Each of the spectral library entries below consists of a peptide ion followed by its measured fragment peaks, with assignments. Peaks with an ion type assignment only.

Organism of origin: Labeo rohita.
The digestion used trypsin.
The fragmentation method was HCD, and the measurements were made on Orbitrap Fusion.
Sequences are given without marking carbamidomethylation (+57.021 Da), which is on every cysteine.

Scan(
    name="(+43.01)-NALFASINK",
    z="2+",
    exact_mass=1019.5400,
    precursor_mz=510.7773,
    msms={120.080: (100, "imm. F"), 129.101: (28, "y1-H2O"), 130.086: (14, "y1-NH3"), 147.112: (25, "y1"), 158.055: (38, "b1"), 229.092: (87, "b2"), 261.155: (35, "y2"), 325.148: (13, "b3-NH3"), 342.175: (20, "b3"), 374.242: (7, "y3"), 461.268: (16, "y4"), 532.306: (28, "y5"), 679.376: (54, "y6"), 792.458: (28, "y7")}
)
Assignment confidence: fairly high

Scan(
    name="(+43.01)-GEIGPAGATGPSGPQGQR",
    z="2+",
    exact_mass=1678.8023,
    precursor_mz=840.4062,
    msms={101.034: (7, "b1"), 127.086: (11, "internal-GP-CO"), 141.101: (6, "internal-PA-CO"), 155.080: (11, "internal-GP"), 169.096: (7, "internal-PA"), 175.118: (12, "y1"), 226.117: (26, "internal-PQ"), 230.075: (30, "b2"), 283.139: (12, "internal-GPQ"), 297.154: (18, "internal-PAGA"), 315.165: (23, "a3"), 325.149: (7, "b3-H2O"), 343.159: (37, "b3"), 360.197: (16, "y3"), 382.169: (7, "b4-H2O"), 398.201: (6, "internal-PAGAT"), 400.180: (39, "b4"), 442.222: (5, "y9^2"), 455.223: (10, "internal-PAGATG"), 497.234: (6, "b5"), 585.306: (14, "y5"), 625.292: (13, "b7"), 631.812: (12, "y14-H2O^2"), 640.816: (53, "y14^2"), 660.322: (18, "y15-H2O^2"), 669.327: (47, "y15^2"), 696.325: (7, "b8"), 725.862: (8, "y16^2"), 726.367: (9, "y16^2 iso1"), 729.356: (6, "y7"), 826.410: (60, "y8"), 883.430: (95, "y9"), 967.449: (5, "y10-NH3"), 984.477: (100, "y10"), 1055.513: (31, "y11"), 1094.515: (5, "y12-H2O"), 1112.533: (77, "y12"), 1183.571: (12, "y13"), 1280.621: (50, "y14"), 1337.642: (49, "y15")}
)
Assignment confidence: fairly high